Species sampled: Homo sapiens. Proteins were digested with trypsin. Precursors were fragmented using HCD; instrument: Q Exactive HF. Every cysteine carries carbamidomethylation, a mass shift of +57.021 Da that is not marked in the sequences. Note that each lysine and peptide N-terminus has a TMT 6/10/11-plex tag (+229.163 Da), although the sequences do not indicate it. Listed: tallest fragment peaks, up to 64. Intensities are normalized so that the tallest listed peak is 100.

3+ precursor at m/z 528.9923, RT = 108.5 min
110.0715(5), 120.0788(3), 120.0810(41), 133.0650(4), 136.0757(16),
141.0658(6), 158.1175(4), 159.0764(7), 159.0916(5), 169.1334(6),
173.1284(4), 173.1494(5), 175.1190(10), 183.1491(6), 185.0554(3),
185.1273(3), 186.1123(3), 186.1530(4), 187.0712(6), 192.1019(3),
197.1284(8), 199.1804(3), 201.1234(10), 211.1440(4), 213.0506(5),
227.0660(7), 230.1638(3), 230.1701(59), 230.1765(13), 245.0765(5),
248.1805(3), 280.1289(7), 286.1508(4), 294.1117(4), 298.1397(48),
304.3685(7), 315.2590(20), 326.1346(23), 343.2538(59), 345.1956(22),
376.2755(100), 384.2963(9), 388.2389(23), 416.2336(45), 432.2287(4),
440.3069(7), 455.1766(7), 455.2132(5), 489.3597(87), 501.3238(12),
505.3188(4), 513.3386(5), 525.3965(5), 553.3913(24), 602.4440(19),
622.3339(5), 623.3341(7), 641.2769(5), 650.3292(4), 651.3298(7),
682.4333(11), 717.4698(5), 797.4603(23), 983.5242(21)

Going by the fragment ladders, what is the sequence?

The 3+ precursor at m/z 528.9923 corresponds to a neutral mass of 1583.955 Da.

We read the y series from the C-terminus, starting from water plus a proton (19.018):
y1 376.2755: +357.2577 = K(+229.16)
y2 489.3597: +113.0842 = L/I
y3 602.4440: +113.0843 = L/I
y4 717.4698: +115.0258 = D
From the last y ion to the whole peptide (MH+): 867.49 = an unassigned stretch

We read the b series from the N-terminus, starting from a proton (1.007):
b1 343.2538: +342.2465 = L/I with the terminal +229.16
b2 440.3069: +97.0531 = P
b3 553.3913: +113.0844 = L/I
b4 682.4333: +129.0420 = E
b5 797.4603: +115.0270 = D
b? 983.5242: +186.0639 = a gap that fits W, or A + D, or E + G (order open)
Gap from the last b ion to MH+ - H2O: 583.43 = an unassigned stretch

Between the cleavages of b 797.4603 and y 717.4698, by the precursor mass: 71.04 = A

The peptide matched here is LPLEDADIIK; its mass is calculated as 1583.954 Da. The mass differences alone cannot distinguish L from I.

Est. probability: 0.99
Peak identities: 159.0764 = internal-DA-CO; 183.1491 = internal-PL-CO; 187.0712 = internal-DA; 211.1440 = internal-PL; 227.0660 = internal-ED-H2O; 230.1701 = cleaved tag; 245.0765 = internal-ED; 315.2590 = a1; 343.2538 = b1; 376.2755 = y1; 440.3069 = b2; 455.2132 = internal-PLED; 489.3597 = y2; 525.3965 = a3; 553.3913 = b3; 602.4440 = y3; 641.2769 = internal-PLEDAD; 682.4333 = b4; 717.4698 = y4; 797.4603 = b5; 983.5242 = b7